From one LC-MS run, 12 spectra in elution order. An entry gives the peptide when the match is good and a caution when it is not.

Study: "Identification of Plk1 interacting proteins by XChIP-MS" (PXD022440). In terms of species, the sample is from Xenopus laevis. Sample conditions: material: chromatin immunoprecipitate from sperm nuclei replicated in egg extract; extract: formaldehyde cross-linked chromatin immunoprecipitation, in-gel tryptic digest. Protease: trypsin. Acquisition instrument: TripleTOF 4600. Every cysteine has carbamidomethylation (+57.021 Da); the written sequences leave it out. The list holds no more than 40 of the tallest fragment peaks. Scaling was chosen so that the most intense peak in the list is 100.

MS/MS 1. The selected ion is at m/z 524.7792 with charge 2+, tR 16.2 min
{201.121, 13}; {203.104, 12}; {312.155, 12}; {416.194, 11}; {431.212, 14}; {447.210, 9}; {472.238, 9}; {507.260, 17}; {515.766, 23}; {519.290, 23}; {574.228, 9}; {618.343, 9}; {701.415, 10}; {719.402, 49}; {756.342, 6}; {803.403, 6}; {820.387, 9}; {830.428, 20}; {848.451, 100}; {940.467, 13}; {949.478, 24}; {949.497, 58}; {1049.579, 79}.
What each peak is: 201.121 -> b2, 312.155 -> b3-H2O, 431.212 -> b4, 472.238 -> internal VDEK, 515.766 -> precursor-H2O^2+, 618.343 -> y5, 719.402 -> y6, 756.342 -> b7-H2O, 830.428 -> y7-H2O, 848.451 -> y7, 949.478 -> y8
Best hit: VTETVDEKK
Confidence: favoured
Precursor neutral mass: 1047.544 Da

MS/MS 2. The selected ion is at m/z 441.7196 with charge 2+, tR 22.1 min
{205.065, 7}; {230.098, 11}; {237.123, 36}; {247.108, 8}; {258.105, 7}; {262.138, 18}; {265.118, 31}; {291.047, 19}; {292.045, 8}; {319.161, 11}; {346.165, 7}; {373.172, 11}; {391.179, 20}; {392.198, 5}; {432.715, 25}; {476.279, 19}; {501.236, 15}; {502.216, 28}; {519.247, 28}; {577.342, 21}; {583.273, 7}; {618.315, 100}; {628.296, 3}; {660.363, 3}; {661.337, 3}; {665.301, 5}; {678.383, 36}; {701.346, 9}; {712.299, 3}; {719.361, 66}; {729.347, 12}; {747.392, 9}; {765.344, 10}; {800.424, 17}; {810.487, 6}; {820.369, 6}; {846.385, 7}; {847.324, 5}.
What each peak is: 237.123 -> a2, 247.108 -> b2-H2O, 262.138 -> y2, 265.118 -> b2, 373.172 -> y3-H2O, 391.179 -> y3, 432.715 -> precursor-H2O^2+, 501.236 -> y4-H2O, 502.216 -> y4-NH3, 519.247 -> y4, 618.315 -> y5, 701.346 -> y6-H2O, 719.361 -> y6
Best hit: YTVQEDK
Confidence: probable
Modifications: none
Chemical formula: C38H59N9O15
Precursor neutral mass: 881.425 Da

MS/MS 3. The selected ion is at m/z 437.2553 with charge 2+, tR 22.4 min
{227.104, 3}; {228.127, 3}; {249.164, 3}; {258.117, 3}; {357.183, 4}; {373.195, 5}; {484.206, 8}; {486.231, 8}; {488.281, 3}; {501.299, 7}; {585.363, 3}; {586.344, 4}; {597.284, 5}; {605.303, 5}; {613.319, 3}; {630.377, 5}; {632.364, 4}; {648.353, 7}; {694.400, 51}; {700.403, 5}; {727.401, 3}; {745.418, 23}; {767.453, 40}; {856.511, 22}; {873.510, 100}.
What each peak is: none
Best hit: no reliable match
Precursor neutral mass: 872.496 Da

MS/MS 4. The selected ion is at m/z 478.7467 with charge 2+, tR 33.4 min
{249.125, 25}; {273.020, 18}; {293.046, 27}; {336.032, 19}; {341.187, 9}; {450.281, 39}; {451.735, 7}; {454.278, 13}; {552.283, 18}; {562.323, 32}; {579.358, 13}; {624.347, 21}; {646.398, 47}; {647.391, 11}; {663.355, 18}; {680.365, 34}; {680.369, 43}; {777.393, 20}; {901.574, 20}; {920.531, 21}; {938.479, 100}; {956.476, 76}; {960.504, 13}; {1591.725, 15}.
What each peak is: 552.283 -> b4, 646.398 -> y5
Best hit: YM[Oxidation]IKETR
Confidence: outside chance
Precursor neutral mass: 955.479 Da

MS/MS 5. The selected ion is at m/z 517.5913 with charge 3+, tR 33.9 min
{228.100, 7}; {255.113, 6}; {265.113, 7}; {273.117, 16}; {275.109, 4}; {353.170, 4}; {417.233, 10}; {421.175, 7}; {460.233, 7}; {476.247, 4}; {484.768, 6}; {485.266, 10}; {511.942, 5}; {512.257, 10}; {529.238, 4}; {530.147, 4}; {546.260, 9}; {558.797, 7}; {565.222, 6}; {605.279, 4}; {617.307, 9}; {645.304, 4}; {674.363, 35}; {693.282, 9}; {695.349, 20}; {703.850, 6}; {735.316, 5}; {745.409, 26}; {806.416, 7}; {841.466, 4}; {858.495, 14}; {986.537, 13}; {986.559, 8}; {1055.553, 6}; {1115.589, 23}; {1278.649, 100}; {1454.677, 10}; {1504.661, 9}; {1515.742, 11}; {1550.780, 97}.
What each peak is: none
Best hit: no confident match
Precursor neutral mass: 1549.752 Da

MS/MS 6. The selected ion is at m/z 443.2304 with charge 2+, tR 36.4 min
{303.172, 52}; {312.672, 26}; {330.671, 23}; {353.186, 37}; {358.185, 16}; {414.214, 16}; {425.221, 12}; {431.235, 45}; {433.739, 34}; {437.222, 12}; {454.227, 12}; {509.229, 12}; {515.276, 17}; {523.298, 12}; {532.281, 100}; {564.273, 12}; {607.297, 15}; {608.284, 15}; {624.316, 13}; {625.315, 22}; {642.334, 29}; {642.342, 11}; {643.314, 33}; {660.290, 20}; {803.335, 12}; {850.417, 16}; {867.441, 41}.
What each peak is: none
Best hit: unknown
Precursor neutral mass: 884.446 Da

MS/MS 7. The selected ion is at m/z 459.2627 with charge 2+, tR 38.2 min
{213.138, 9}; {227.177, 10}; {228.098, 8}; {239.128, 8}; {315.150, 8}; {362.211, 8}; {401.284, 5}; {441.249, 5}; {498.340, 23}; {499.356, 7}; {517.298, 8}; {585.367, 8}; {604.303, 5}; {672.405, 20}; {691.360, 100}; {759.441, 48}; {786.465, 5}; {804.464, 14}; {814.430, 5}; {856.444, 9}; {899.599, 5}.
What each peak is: 228.098 -> b3-H2O, 401.284 -> y3, 498.340 -> y4, 585.367 -> y5, 672.405 -> y6, 759.441 -> y7
Best hit: ASSSSPLLR
Confidence: probable
Modifications: none
Chemical formula: C38H68N12O14
Precursor neutral mass: 916.511 Da

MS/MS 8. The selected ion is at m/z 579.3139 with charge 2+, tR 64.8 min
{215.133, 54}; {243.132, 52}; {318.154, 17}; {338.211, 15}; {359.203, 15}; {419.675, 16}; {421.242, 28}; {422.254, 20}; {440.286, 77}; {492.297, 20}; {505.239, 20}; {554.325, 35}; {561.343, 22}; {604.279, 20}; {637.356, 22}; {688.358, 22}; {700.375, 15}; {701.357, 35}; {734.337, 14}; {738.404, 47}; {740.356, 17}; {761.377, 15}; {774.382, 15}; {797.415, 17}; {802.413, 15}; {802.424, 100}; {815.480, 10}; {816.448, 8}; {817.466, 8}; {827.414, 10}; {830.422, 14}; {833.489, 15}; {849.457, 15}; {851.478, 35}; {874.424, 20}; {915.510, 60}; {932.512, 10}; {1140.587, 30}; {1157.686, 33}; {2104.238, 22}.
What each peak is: 243.132 -> b2, 338.211 -> b3-H2O, 440.286 -> y4, 554.325 -> y5, 701.357 -> y6, 802.413 -> y7, 915.510 -> y8
Best hit: ELLTM[Oxidation]NPPVK
Confidence: probable
Modifications: oxidation on M5
Chemical formula: C51H88N12O16S
Precursor neutral mass: 1156.613 Da

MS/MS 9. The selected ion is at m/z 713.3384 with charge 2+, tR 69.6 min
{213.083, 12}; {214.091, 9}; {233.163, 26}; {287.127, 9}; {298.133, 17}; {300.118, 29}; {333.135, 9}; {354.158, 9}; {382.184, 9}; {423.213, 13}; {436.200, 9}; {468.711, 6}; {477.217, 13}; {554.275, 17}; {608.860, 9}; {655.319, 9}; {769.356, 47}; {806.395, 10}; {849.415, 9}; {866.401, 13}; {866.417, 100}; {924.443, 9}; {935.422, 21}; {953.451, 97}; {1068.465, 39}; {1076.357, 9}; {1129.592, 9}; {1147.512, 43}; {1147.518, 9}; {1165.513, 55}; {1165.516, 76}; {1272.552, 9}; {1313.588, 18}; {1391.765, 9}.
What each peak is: none
Best hit: no peptide assigned
Precursor neutral mass: 1424.662 Da

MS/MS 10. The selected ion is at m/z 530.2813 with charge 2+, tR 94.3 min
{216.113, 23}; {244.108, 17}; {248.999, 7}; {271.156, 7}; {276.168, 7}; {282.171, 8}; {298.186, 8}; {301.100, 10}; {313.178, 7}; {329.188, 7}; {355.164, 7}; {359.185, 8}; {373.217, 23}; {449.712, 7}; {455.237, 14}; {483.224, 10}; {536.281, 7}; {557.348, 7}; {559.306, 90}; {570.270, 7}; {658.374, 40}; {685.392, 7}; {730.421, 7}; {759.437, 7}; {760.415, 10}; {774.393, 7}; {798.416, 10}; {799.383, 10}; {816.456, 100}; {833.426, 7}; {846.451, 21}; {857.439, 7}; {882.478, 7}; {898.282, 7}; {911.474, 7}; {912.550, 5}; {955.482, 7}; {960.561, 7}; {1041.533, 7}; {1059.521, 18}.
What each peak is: 216.113 -> a2, 244.108 -> b2, 276.168 -> y2, 373.217 -> y3, 559.306 -> y4, 658.374 -> y5, 798.416 -> y7-H2O
Best hit: GWGTVWPTR
Confidence: favoured
Precursor neutral mass: 1058.548 Da

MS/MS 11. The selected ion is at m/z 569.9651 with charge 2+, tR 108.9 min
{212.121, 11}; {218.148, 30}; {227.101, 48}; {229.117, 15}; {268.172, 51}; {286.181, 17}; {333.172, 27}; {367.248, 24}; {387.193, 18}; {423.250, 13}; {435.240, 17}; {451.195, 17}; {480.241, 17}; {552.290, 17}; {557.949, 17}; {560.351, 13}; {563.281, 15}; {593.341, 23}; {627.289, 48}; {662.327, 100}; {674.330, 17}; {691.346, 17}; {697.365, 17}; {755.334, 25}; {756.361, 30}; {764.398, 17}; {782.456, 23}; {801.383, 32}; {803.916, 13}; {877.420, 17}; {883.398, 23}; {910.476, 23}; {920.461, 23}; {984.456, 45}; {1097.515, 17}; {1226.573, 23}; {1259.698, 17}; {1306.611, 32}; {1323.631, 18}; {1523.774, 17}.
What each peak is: none
Best hit: unidentified
Precursor neutral mass: 1137.916 Da
Part of the spectrum fits: ALTVPELTQQM[Oxidation]FDAK (3+), giving 480.241 -> y4, 755.334 -> y6, 883.398 -> y7, 1226.573 -> y10, 1323.631 -> y11

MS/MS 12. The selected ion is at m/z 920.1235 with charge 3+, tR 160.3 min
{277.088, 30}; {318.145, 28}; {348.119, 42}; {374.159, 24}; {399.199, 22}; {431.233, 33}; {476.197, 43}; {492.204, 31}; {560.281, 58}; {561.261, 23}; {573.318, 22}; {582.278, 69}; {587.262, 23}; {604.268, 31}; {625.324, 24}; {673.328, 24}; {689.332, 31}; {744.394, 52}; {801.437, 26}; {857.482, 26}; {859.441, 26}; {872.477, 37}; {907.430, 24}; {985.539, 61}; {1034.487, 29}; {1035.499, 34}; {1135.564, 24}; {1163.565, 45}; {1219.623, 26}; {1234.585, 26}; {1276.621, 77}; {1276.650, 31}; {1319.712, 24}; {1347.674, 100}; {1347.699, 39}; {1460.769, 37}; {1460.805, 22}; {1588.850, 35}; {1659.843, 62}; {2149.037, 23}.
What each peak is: 277.088 -> b2, 318.145 -> internal PGY, 348.119 -> b3, 431.233 -> internal PGYI, 582.278 -> b10^2+, 604.268 -> b5, 1034.487 -> b9, 1035.499 -> b9 13C, 1276.621 -> b11, 1347.674 -> b12, 1460.769 -> b13, 1659.843 -> b15, 2149.037 -> b19-H2O
Best hit: M[Oxidation]EAQKPGYIELALQAYQESLSGAASS
Confidence: probable
Modifications: oxidation on M1
Chemical formula: C119H188N30O43S
Precursor neutral mass: 2757.349 Da